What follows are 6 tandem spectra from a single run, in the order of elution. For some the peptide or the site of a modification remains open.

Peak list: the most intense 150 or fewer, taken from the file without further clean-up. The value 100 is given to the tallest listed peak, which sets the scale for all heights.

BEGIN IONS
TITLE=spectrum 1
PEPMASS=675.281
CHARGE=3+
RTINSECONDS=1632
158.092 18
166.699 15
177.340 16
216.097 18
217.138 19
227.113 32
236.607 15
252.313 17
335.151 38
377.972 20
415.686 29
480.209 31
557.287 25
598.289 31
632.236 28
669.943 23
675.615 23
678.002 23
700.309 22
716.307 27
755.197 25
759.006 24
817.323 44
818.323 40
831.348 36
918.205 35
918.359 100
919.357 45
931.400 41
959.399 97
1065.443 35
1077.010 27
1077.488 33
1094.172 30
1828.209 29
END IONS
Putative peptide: (cam)-SRGPTC(cam)NEFTGQC(cam)HC(cam)R 70%
Matched peaks:
918.359,y7
959.399,b8
919.357,y7 M+1
817.323,y6
931.400,y15-H2O^2
818.323,y6 M+1
335.151,y2
1065.443,y8
480.209,b8^2
415.686,b7^2
632.236,y4
716.307,b6
158.092,y1-NH3
236.607,y3^2

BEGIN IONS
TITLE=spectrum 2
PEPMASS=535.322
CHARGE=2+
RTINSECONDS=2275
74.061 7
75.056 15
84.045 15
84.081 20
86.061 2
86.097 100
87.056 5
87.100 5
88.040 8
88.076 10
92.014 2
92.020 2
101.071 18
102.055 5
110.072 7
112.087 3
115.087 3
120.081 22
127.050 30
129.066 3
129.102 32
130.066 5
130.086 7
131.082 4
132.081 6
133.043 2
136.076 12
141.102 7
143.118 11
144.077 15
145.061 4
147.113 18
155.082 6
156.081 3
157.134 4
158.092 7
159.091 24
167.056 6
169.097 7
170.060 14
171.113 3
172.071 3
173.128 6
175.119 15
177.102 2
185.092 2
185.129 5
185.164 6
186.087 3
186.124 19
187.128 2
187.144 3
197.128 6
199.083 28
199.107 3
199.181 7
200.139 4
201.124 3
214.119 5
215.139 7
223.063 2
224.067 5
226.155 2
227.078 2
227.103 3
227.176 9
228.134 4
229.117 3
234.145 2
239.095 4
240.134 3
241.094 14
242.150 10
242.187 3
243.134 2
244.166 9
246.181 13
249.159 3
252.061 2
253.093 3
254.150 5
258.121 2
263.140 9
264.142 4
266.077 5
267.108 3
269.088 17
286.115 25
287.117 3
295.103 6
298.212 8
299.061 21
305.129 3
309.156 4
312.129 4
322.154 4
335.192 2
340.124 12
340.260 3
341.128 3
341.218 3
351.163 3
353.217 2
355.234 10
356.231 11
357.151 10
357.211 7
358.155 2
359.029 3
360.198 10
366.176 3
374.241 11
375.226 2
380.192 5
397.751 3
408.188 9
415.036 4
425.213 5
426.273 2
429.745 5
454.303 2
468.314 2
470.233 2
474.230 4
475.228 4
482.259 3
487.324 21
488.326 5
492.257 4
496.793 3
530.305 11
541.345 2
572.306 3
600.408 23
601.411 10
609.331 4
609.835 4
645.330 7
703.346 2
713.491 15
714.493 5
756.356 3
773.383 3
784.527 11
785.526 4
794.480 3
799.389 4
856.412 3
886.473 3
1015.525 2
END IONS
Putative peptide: (cam)-NNALLLQVK 70%
Matched peaks:
86.097,imm(L/I)
129.102,y1-H2O
286.115,b2
600.408,y5
487.324,y4
84.081,imm(K-NH3)
101.071,imm(Q)
147.113,y1
269.088,b2-NH3
713.491,y6
84.045,imm(Q-NH3)
144.077,a1
246.181,y2
340.124,b3-NH3
374.241,y3
784.527,y7
356.231,y3-H2O
357.151,b3
355.234,LLQ internal
601.411,y5 M+1
244.166,y4^2
298.212,ALL internal
357.211,y3-NH3
130.086,y1-NH3
87.100,imm(L/I) M+1
488.326,y4 M+1
87.056,imm(N)
714.493,y6 M+1
785.526,y7 M+1
341.218,LQV internal
287.117,b2 M+1
341.128,b3-NH3 M+1
340.260,LLL internal
172.071,b1
258.121,a2
358.155,b3 M+1
470.233,b4
454.303,LLQV internal

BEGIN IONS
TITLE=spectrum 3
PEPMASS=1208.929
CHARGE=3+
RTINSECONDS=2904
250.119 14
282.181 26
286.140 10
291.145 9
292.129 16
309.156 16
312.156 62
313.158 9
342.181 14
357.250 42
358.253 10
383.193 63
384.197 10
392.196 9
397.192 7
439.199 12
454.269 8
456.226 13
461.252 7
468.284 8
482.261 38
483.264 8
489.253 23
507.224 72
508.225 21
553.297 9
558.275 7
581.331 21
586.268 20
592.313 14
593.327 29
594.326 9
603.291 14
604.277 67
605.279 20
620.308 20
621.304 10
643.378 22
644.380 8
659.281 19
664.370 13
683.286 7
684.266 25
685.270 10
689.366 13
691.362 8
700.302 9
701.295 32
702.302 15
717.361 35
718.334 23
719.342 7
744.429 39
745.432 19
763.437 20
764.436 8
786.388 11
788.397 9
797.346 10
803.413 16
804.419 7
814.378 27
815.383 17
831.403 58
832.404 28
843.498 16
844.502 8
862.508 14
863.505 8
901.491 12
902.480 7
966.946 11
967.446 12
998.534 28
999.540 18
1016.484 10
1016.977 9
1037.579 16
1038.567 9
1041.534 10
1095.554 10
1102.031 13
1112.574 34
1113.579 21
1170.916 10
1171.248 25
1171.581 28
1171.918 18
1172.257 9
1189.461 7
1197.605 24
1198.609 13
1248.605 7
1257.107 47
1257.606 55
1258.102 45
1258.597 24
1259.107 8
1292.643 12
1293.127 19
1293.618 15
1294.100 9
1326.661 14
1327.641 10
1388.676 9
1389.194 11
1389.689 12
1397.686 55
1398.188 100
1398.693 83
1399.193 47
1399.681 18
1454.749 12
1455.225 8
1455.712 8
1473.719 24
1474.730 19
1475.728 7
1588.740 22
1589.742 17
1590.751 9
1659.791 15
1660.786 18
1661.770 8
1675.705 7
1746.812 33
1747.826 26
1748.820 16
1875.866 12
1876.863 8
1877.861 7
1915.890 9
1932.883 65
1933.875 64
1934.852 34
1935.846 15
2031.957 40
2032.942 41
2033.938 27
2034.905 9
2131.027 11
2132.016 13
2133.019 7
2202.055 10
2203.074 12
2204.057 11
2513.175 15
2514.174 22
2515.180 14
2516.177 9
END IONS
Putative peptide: NPPFFDIPLAPVDAVVGESADFEC(cam)H(cam)VTGTQPIK 90%
Modifications: carbamidomethylation on C24 and carbamidomethylation on H25
Matched peaks:
1398.188,y26^2 M+1
1398.693,y26^2 M+2
507.224,PFFD internal
604.277,PPFFD internal
1932.883,y17
1933.875,y17 M+1
383.193,APVD internal
312.156,PVD internal
831.403,b7
1397.686,y26^2
1257.606,y23^2 M+1
1399.193,y26^2 M+3
1257.107,y23^2
1258.102,y23^2 M+2
357.250,y3
2031.957,y18
744.429,y7
482.261,PVDAV internal
717.361,PPFFDI internal
1112.574,b10
1746.812,y15
701.295,b6-NH3
593.327,PLAPVD internal
1171.581,y32^3 M+2
832.404,b7 M+1
814.378,b7-NH3
1747.826,y15 M+1
282.181,PLA internal
1171.248,y32^3 M+1
1473.719,y12
1258.597,y23^2 M+3
1197.605,y10
718.334,b6
489.253,PPFF internal
643.378,y6
2514.174,y23 M+1
1588.740,y13
508.225,PFFD internal M+1
581.331,PVDAVV internal
1113.579,b10 M+1
586.268,b5-NH3
605.279,PPFFD internal M+1
620.308,PFFDI internal
1474.730,y12 M+1
745.432,y7 M+1
1171.918,y32^3 M+3
1660.786,y14 M+1
1589.742,y13 M+1
815.383,b7-NH3 M+1
843.498,y8
309.156,b3
1748.820,y15 M+2
1037.579,y9
292.129,b3-NH3
803.413,a7
1659.791,y14
2513.175,y23
702.302,b6-NH3 M+1
1326.661,y11
342.181,PPF internal
603.291,b5
2515.180,y23 M+2
2132.016,y19 M+1
456.226,b4
1198.609,y10 M+1
1389.689,y26-NH3^2 M+1
439.199,b4-NH3
967.446,y17^2 M+1
1875.866,y16
2203.074,y20 M+1
1292.643,y24^2
966.946,y17^2
2131.027,y19
1389.194,y26-NH3^2
358.253,y3 M+1
1095.554,b10-NH3
1016.484,y18^2
2202.055,y20
286.140,VDA internal
1041.534,b9
384.197,APVD internal M+1
1170.916,y32^3
392.196,PFF internal
700.302,b6-H2O
1016.977,y18^2 M+1
1915.890,y17-NH3
1388.676,y26-H2O^2
313.158,PVD internal M+1
594.326,PLAPVD internal M+1
1590.751,y13 M+2
2516.177,y23 M+3
291.145,b3-H2O
844.502,y8 M+1
468.284,y4-NH3
483.264,PVDAV internal M+1
1876.863,y16 M+1
644.380,y6 M+1
1877.861,y16 M+2
719.342,b6 M+1
1475.728,y12 M+2
804.419,a7 M+1
2133.019,y19 M+2

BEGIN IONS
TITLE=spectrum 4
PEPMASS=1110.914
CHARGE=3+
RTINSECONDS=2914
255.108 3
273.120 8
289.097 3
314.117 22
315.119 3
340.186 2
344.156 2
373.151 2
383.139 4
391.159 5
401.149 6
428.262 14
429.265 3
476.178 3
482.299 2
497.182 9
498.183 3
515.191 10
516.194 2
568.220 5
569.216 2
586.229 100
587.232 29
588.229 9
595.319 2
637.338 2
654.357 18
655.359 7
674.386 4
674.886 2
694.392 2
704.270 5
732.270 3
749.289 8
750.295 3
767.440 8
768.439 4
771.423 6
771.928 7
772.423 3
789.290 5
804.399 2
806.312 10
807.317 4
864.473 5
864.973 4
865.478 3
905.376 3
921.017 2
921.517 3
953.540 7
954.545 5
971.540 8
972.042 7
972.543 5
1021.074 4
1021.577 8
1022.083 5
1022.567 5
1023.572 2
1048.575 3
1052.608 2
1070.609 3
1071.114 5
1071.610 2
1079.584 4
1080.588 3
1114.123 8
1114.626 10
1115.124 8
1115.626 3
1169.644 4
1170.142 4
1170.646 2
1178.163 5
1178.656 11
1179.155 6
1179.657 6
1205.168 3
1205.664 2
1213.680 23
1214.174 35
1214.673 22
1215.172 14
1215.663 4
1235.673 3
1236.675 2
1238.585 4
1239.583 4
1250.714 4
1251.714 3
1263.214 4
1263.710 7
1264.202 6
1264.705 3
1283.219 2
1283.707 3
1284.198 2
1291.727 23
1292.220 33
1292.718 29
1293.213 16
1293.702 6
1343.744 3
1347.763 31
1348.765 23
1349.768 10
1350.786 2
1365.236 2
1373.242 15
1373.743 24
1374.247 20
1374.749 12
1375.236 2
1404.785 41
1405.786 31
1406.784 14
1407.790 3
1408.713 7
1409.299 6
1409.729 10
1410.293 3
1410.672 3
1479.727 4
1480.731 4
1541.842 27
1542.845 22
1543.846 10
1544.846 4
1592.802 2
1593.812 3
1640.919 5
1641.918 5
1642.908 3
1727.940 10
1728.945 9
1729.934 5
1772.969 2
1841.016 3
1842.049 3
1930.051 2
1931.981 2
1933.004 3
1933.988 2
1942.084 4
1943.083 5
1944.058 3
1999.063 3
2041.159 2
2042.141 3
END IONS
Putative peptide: C(pyrocam)VASNAYGVAQSVVTLSVHGPPTVSVLPEGPVR 70%
Matched peaks:
586.229,b6
1404.785,y14
1214.174,y24^2 M+1
1292.220,y26^2 M+1
1347.763,y13
1405.786,y14 M+1
1292.718,y26^2 M+2
587.232,b6 M+1
1541.842,y15
1373.743,y27^2 M+1
1291.727,y26^2
1348.765,y13 M+1
1213.680,y24^2
1214.673,y24^2 M+2
1542.845,y15 M+1
314.117,b3
1374.247,y27^2 M+2
654.357,y6
1293.213,y26^2 M+3
1373.242,y27^2
428.262,y4
1215.172,y24^2 M+3
1406.784,y14 M+2
1374.749,y27^2 M+3
1178.656,y23^2 M+1
1727.940,y17
1543.846,y15 M+2
1114.626,y22^2 M+1
515.191,b5
806.312,b8
1349.768,y13 M+2
497.182,b5-H2O
1728.945,y17 M+1
1115.124,y22^2 M+2
1021.577,y20^2 M+1
1114.123,y22^2
273.120,ASN internal
767.440,y7
749.289,b7
971.540,y19^2
953.540,y9
655.359,y6 M+1
1263.710,y25^2 M+1
771.928,y15^2 M+1
972.042,y19^2 M+1
401.149,b4
1179.155,y23^2 M+2
1264.202,y25^2 M+2
771.423,y15^2
1179.657,y23^2 M+3
568.220,b6-H2O
1022.083,y20^2 M+2
1729.934,y17 M+2
1641.918,y16 M+1
1943.083,y19 M+1
1178.163,y23^2
954.545,y9 M+1
1640.919,y16
1071.114,y21^2 M+1
789.290,b8-NH3
864.473,y17^2
972.543,y19^2 M+2
1263.214,y25^2
383.139,b4-H2O
674.386,y13^2
1942.084,y19
1169.644,y23-NH3^2
1170.142,y23-NH3^2 M+1
1021.074,y20^2
1250.714,y12
864.973,y17^2 M+1
768.439,y7 M+1
807.317,b8 M+1
1544.846,y15 M+3
905.376,b9
1115.626,y22^2 M+3
1205.168,y24-NH3^2
1251.714,y12 M+1
315.119,b3 M+1
1407.790,y14 M+3
732.270,b7-NH3
1070.609,y21^2
255.108,ASN-H2O internal
1841.016,y18
750.295,b7 M+1
865.478,y17^2 M+2
1642.908,y16 M+2
498.183,b5-H2O M+1
921.517,y18^2 M+1
772.423,y15^2 M+2
1264.705,y25^2 M+3
429.265,y4 M+1
1052.608,y10
1170.646,y23-NH3^2 M+2
1071.610,y21^2 M+2
344.156,ASNA internal
516.194,b5 M+1
340.186,LPE internal
921.017,y18^2
2041.159,y20
674.886,y13^2 M+1
373.151,a4
1205.664,y24-NH3^2 M+1

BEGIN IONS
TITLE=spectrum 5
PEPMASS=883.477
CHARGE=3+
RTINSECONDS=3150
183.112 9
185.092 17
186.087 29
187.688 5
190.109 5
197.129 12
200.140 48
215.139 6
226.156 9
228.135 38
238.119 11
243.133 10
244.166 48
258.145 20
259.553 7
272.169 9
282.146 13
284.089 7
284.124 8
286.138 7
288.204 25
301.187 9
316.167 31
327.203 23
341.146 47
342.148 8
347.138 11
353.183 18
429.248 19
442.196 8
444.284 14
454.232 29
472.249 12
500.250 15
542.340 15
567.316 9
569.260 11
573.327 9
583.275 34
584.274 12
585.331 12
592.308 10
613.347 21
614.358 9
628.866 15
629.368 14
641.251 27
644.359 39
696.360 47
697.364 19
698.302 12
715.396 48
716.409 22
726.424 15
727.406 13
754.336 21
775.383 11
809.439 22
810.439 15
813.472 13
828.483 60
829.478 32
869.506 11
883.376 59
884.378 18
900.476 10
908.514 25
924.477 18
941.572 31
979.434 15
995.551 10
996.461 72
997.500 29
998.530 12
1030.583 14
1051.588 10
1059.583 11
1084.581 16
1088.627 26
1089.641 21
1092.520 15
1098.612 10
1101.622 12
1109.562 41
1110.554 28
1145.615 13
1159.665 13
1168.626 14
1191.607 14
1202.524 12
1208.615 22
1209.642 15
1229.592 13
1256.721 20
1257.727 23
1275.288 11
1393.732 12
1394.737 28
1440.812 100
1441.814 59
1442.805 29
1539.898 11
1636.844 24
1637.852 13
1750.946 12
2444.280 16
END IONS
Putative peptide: NADPGE(cam)LELIVPSPAFILAAESLPK 65%; NAD(cam)PGELELIVPSPAFILAAESLPK 5%
Same sequence; the site is what is uncertain.
Matched peaks for the first candidate:
1440.812,y14
996.461,b9
828.483,y8
1441.814,y14 M+1
715.396,y7
244.166,y2
696.360,PGE(cam)LEL internal
341.146,PGE(cam) internal
1109.562,b10
644.359,y6
583.275,PGE(cam)LE internal
941.572,y9
316.167,PAF internal
454.232,PGE(cam)L internal
1442.805,y14 M+2
186.087,b2
641.251,b6
1088.627,y10
1257.727,y12 M+1
1208.615,b11
754.336,b7
1256.721,y12
429.248,PAFI internal
697.364,PGE(cam)LEL internal M+1
353.183,PSPA internal
979.434,b9-NH3
500.250,PSPAF internal
1092.520,b10-NH3
628.866,y12^2
1191.607,b11-NH3
444.284,y4
629.368,y12^2 M+1
282.146,PSP internal
1159.665,y11
584.274,PGE(cam)LE internal M+1
1539.898,y15
226.156,y2-H2O
573.327,y5
342.148,PGE(cam) internal M+1
284.124,ADP internal
284.089,b3-NH3

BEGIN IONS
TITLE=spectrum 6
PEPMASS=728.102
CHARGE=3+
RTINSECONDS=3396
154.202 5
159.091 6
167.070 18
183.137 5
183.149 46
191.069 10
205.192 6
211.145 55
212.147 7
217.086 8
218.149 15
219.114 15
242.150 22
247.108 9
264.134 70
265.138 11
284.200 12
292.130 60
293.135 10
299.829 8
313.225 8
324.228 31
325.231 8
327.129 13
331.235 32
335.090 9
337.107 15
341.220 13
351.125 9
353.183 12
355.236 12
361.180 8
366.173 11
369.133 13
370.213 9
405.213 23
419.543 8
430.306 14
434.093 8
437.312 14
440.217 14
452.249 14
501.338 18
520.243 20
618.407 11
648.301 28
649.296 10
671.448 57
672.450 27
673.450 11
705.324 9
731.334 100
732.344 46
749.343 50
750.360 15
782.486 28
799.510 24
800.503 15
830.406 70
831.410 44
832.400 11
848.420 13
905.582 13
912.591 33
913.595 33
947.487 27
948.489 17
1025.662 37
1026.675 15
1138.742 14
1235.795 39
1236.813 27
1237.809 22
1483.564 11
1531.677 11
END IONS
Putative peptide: (cam)-AYLDQTVVPILLQGLAVLAK 75%
Matched peaks:
731.334,b6-H2O
830.406,b7-H2O
264.134,a2
292.130,b2
671.448,y7
211.145,PI internal
749.343,b6
183.149,PI-CO internal
831.410,b7-H2O M+1
1235.795,y12
1025.662,y10
913.595,y9 M+1
912.591,y9
331.235,y3
324.228,PIL internal
782.486,y8-NH3
648.301,b5
947.487,b8
672.450,y7 M+1
799.510,y8
405.213,b3
242.150,LQ internal
520.243,b4
501.338,y5
948.489,b8 M+1
1026.675,y10 M+1
218.149,y2
1138.742,y11
437.312,PILL internal
430.306,y4
341.220,GLAV internal
848.420,b7
355.236,LLQ internal
673.450,y7 M+2
618.407,y12^2
265.138,a2 M+1
293.135,b2 M+1
313.225,y3-H2O
325.231,PIL internal M+1
212.147,PI internal M+1

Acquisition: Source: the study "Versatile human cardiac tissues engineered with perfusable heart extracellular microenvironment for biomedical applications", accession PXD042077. In terms of species, the sample is from Sus scrofa domesticus. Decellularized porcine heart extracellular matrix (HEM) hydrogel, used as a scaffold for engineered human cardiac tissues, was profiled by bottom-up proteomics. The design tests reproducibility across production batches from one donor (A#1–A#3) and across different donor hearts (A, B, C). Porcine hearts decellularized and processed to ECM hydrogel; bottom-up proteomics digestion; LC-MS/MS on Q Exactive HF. The sample: material: decellularized heart extracellular matrix hydrogel. Digested with trypsin. How were the spectra acquired? On Q Exactive HF, using HCD.